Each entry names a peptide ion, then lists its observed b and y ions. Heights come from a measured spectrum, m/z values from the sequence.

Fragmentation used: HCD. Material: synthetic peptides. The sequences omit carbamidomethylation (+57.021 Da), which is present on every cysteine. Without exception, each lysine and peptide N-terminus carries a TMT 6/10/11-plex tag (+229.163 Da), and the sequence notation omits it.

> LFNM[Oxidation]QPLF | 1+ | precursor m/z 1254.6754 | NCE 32
m/z 279.170 (I 4) "y2", m/z 343.254 (I 49) "b1", m/z 376.223 (I 18) "y3"
m/z 490.323 (I 51) "b2", m/z 504.282 (I 2) "y4", m/z 604.366 (I 100) "b3"
m/z 751.401 (I 42) "b4", m/z 879.460 (I 78) "b5", m/z 976.512 (I 7) "b6"
m/z 1089.596 (I 16) "b7"

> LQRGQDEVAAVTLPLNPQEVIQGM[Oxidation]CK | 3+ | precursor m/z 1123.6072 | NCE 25
m/z 376.276 (I 4) "y1", m/z 434.715 (I 1) "y5 2+", m/z 464.264 (I 11) "b6 2+"
m/z 491.257 (I 2) "y6 2+", m/z 528.785 (I 2) "b7 2+", m/z 536.306 (I 7) "y2"
m/z 578.320 (I 2) "b8 2+", m/z 613.838 (I 4) "b9 2+", m/z 649.357 (I 15) "b10 2+"
m/z 683.342 (I 4) "y3", m/z 698.891 (I 34) "b11 2+", m/z 717.868 (I 41) "y10 2+"
m/z 749.415 (I 52) "b12 2+", m/z 774.889 (I 12) "y11 2+", m/z 805.957 (I 100) "b13 2+"
m/z 854.483 (I 7) "b14 2+", m/z 868.422 (I 23) "y5", m/z 879.958 (I 64) "y13 2+"
m/z 911.025 (I 26) "b15 2+", m/z 927.521 (I 5) "b6", m/z 936.500 (I 10) "y14 2+"
m/z 968.047 (I 75) "b16 2+", m/z 981.506 (I 22) "y6", m/z 987.023 (I 8) "y15 2+"
m/z 1016.573 (I 4) "b17 2+", m/z 1036.558 (I 3) "y16 2+", m/z 1056.564 (I 2) "b7"
m/z 1072.076 (I 4) "y17 2+", m/z 1080.574 (I 18) "y7", m/z 1107.595 (I 2) "y18 2+"
m/z 1145.124 (I 16) "b19 2+", m/z 1155.632 (I 5) "b8", m/z 1194.658 (I 25) "b20 2+"
m/z 1209.617 (I 9) "y8", m/z 1226.669 (I 4) "b9", m/z 1251.200 (I 19) "b21 2+"
m/z 1297.706 (I 5) "b10", m/z 1315.229 (I 18) "b22 2+", m/z 1337.675 (I 4) "y9"
m/z 1343.740 (I 3) "b23 2+", m/z 1371.704 (I 3) "y23 2+", m/z 1396.775 (I 12) "b11"
m/z 1434.728 (I 40) "y10", m/z 1497.273 (I 2) "b25 2+", m/z 1497.822 (I 6) "b12"
m/z 1548.771 (I 8) "y11", m/z 1610.906 (I 26) "b13", m/z 1661.855 (I 1) "y12"
m/z 1758.908 (I 26) "y13", m/z 1821.043 (I 3) "b15", m/z 1871.992 (I 1) "y14"
m/z 1935.086 (I 4) "b16"

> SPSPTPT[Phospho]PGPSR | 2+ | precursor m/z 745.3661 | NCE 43
m/z 175.119 (I 46) "y1", m/z 317.202 (I 54) "b1", m/z 359.204 (I 5) "y3"
m/z 416.225 (I 4) "y4", m/z 501.287 (I 24) "b3", m/z 513.278 (I 100) "y5"
m/z 699.387 (I 20) "b5"

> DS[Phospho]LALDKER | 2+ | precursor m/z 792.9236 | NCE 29
m/z 175.119 (I 57) "y1", m/z 304.162 (I 5) "y2", m/z 345.197 (I 98) "b1"
m/z 480.787 (I 5) "y6 2+", m/z 512.195 (I 14) "b2", m/z 537.329 (I 14) "y7 2+"
m/z 620.829 (I 50) "y8 2+", m/z 661.419 (I 100) "y3", m/z 696.317 (I 10) "b4"
m/z 705.868 (I 9) "b8 2+", m/z 776.446 (I 16) "y4", m/z 809.401 (I 11) "b5"
m/z 924.428 (I 33) "b6", m/z 960.568 (I 25) "y6", m/z 1073.652 (I 28) "y7"
m/z 1240.650 (I 23) "y8", m/z 1410.728 (I 10) "b8"

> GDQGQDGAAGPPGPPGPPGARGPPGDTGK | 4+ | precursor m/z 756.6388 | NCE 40
m/z 287.192 (I 5) "b1", m/z 376.276 (I 23) "y1", m/z 402.219 (I 46) "b2"
m/z 433.297 (I 12) "y2", m/z 479.264 (I 15) "y8 2+", m/z 530.277 (I 34) "b3"
m/z 530.625 (I 10) "y15 3+", m/z 534.345 (I 45) "y3", m/z 562.976 (I 39) "y16 3+"
m/z 587.299 (I 28) "b4", m/z 614.334 (I 7) "y18 3+", m/z 646.685 (I 41) "y19 3+"
m/z 669.870 (I 28) "y12 2+", m/z 706.393 (I 6) "y5", m/z 715.357 (I 27) "b5"
m/z 718.396 (I 32) "y13 2+", m/z 746.907 (I 33) "y14 2+", m/z 795.433 (I 100) "y15 2+"
m/z 803.446 (I 14) "y6", m/z 830.384 (I 48) "b6", m/z 843.960 (I 69) "y16 2+"
m/z 872.471 (I 56) "y17 2+", m/z 887.406 (I 49) "b7", m/z 900.499 (I 14) "y7"
m/z 920.997 (I 97) "y18 2+", m/z 957.520 (I 21) "y8", m/z 958.443 (I 66) "b8"
m/z 969.523 (I 15) "y19 2+", m/z 998.034 (I 9) "y20 2+", m/z 1029.480 (I 49) "b9"
m/z 1086.501 (I 85) "b10"